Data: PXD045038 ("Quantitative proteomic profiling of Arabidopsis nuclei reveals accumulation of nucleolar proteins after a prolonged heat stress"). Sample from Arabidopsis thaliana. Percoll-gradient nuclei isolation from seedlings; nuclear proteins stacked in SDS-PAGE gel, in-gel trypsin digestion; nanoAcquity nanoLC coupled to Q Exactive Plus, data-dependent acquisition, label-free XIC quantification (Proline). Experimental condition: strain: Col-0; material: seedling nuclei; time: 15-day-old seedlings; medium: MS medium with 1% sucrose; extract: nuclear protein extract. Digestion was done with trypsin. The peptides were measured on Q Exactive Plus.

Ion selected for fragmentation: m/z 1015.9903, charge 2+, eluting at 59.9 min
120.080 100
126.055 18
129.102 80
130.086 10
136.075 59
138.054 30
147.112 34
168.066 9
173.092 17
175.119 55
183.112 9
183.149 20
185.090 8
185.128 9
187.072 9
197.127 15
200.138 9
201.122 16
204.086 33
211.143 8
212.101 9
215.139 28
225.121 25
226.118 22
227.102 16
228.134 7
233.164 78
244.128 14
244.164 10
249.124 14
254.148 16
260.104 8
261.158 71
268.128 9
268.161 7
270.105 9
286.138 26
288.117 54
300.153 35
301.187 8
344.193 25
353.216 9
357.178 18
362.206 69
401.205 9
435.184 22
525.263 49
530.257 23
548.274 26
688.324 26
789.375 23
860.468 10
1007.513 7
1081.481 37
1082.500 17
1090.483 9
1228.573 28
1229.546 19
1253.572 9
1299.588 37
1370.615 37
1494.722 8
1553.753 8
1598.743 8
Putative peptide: LFTADIAAFYETYYTNK, 98%
Precursor error: -0.6 ppm | Matched intensity: 63% | Precursor neutral mass: 2029.966 Da | Stretches of unproven order: L1-F2, A8-F9, Y10-E11, Y14-N16
Interpreted peaks: {"120.080": "immonium F", "129.102": "y1-H2O", "130.086": "y1-NH3", "136.075": "immonium Y", "147.112": "y1", "173.092": "int. TA", "185.128": "int. IA", "187.072": "int. AD", "233.164": "a2", "244.128": "y2-NH3", "249.124": "int. FT", "261.158": "b2", "270.105": "int. TAD-H2O", "288.117": "int. TAD", "300.153": "int. ADI", "344.193": "b3-H2O", "362.206": "b3", "401.205": "int. TADI", "435.184": "int. FTAD", "525.263": "y4", "530.257": "b5-H2O", "548.274": "b5", "688.324": "y5", "789.375": "y6", "1081.481": "y8", "1299.588": "y10", "1370.615": "y11", "1598.743": "y13"}